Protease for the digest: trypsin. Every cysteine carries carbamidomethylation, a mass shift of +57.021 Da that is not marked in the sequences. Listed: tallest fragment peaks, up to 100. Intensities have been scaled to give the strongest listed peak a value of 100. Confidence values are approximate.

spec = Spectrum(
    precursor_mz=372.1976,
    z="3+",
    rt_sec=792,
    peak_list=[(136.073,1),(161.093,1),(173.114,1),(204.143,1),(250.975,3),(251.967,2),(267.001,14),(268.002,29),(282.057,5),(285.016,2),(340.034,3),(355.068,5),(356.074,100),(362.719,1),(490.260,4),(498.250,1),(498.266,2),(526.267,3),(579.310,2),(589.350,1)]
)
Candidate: AAAAAAGPEMVR, toss-up, 60%
Precursor neutral mass: 1113.571 Da
Explained peaks: none